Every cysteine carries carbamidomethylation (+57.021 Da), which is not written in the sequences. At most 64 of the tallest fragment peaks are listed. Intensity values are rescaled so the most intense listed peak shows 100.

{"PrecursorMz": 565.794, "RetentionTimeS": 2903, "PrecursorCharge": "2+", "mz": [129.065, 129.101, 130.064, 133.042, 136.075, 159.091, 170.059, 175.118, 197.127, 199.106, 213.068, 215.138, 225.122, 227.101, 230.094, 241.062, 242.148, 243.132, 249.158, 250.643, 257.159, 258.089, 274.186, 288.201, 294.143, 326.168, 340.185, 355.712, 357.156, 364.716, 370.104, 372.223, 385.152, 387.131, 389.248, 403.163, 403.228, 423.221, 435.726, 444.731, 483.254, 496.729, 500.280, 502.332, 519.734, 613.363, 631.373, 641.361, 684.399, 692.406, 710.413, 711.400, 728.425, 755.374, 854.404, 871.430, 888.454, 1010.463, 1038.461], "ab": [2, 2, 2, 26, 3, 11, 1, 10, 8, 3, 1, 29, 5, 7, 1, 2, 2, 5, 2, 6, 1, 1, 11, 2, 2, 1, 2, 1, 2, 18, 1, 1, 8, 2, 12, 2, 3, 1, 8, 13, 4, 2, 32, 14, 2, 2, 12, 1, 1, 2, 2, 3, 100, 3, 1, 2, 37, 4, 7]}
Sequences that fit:
1) EICPELTLR (confidence 99%)
PTMs: only the fixed ones; Matched intensity: 73%; Cleavages seen: 7 of 8; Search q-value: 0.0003; Precursor neutral mass: 1129.573 Da; Order taken from the database: E1-I2
Fragment assignments:
| m/z | ion |
|---|---|
| 133.042 | Imm-C(cam) |
| 175.118 | y1 |
| 199.106 | int. PE-CO |
| 215.138 | a2 |
| 225.122 | b2-H2O |
| 227.101 | int. PE |
| 230.094 | int. CP-CO |
| 243.132 | b2 |
| 258.089 | int. CP |
| 288.201 | y2 |
| 340.185 | int. PEL |
| 355.712 | y6-H2O++ |
| 364.716 | y6++ |
| 372.223 | y3-NH3 |
| 385.152 | b3-H2O |
| 387.131 | int. CPE |
| 389.248 | y3 |
| 403.163 | b3 |
| 435.726 | y7-H2O++ |
| 444.731 | y7++ |
| 502.332 | y4 |
| 613.363 | y5-H2O |
| 631.373 | y5 |
| 710.413 | y6-H2O |
| 711.400 | y6-NH3 |
| 728.425 | y6 |
| 871.430 | y7-NH3 |
| 888.454 | y7 |

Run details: The proteins underwent trypsin digestion. Spectra from Orbitrap Fusion Lumos, fragmentation method HCD.